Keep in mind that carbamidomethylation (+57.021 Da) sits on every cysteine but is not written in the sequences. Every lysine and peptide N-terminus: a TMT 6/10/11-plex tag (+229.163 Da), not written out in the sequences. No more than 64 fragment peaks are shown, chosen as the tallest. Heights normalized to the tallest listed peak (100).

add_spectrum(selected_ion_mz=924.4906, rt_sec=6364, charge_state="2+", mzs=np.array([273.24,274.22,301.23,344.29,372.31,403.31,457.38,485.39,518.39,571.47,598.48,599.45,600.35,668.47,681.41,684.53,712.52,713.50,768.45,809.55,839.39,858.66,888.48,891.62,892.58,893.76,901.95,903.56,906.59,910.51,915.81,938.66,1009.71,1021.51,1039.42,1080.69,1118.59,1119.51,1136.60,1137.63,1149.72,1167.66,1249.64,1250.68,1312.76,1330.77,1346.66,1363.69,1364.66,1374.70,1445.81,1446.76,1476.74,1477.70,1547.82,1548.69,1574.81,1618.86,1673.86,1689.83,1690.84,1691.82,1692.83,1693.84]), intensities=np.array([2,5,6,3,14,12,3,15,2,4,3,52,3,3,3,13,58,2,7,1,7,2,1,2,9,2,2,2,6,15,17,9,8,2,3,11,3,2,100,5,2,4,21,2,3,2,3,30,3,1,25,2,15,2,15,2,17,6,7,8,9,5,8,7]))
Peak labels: 274.22 [y2], 403.31 [y3], 518.39 [y4], 681.41 [y5], 768.45 [y6], 839.39 [y7], 910.51 [y8], 1039.42 [y9], 1136.60 [y10], 1249.64 [y11], 1363.69 [y12], 1476.74 [y13], 1547.82 [y14], 301.23 [b1], 372.31 [b2], 485.39 [b3], 599.45 [b4], 712.52 [b5], 809.55 [b6], 938.66 [b7], 1009.71 [b8], 1080.69 [b9], 1167.66 [b10], 1330.77 [b11], 1445.81 [b12], 1574.81 [b13], 1673.86 [b14], 892.58 [y8-18], 1021.51 [y9-18], 1118.59 [y10-18], 1346.66 [y12-17], 1149.72 [b10-18], 1312.76 [b11-18], 273.24 [a1], 344.29 [a2], 457.38 [a3], 571.47 [a4], 684.53 [a5], 915.81 [p-18(2+)], 600.35 [b4+i], 713.50 [b5+i], 893.76 [y8-18+i], 1137.63 [y10+i], 1250.68 [y11+i], 1364.66 [y12+i], 1446.76 [b12+i], 1477.70 [y13+i], 1548.69 [y14+i]
Potential peptides:
* AALNLPEAASYDEVR [almost certain]
Modified residues: only the fixed ones | Error: +2.1 ppm | Bonds covered: 14 of 14 | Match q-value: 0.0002 | From protein: DNA-directed RNA polymerase I subunit RPA1 (POLR1A, O95602) | Residues: 829-843 | Species: Homo sapiens | Measured neutral mass: 1846.967 Da | Residues the ladder does not order: none

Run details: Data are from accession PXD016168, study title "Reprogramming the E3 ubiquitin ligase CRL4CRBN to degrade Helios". Species: Homo sapiens. Experimental condition: run type: fraction series; strain: Jurkat; material: cells; health: T-cell acute lymphoblastic leukemia cell line; time: 4 hours; tmt channels: vehicle (DMSO) x3, ALV1 1 µM, ALV2 1 µM; fraction: 9. Peptides were produced with trypsin as the protease. Instrument = Orbitrap Fusion Lumos; fragmentation = CID. Fragment masses are of low resolution, good to about 0.5 m/z.